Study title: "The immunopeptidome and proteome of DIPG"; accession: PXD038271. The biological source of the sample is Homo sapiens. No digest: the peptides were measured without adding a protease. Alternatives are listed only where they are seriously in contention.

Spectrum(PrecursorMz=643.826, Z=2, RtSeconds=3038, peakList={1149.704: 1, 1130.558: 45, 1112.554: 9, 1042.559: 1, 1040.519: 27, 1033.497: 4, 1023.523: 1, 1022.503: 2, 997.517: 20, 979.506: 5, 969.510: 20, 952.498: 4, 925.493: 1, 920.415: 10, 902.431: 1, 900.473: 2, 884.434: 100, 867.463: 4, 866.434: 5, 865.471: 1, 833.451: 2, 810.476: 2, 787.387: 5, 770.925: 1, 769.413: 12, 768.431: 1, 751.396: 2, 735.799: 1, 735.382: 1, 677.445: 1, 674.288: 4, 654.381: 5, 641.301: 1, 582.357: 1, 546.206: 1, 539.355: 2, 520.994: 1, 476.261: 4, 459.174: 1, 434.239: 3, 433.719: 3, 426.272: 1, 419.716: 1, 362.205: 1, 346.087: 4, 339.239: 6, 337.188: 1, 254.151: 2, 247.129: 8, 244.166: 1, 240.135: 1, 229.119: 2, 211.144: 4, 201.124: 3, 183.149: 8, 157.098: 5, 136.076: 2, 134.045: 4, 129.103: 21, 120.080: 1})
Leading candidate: PIKSLDDDLDGV
Reliability: uncertain, 60%
Competing matches: GVPIKSLDDDLD [outside chance, 30%]
Fragment annotation, taking the likeliest candidate: 211.144 [b2]; 339.239 [b3]; 426.272 [b4]; 539.355 [b5]; 654.381 [b6]; 769.413 [b7]; 884.434 [b8]; 997.517 [b9]; 1112.554 [b10]; 157.098 [y2-H2O]; 751.396 [b7-H2O]; 866.434 [b8-H2O]; 433.719 [b8-H2O^2]; 979.506 [b9-H2O]; 183.149 [a2]; 201.124 [internal SL]; 229.119 [internal LD]; 346.087 [internal DDD]; 459.174 [internal LDDD]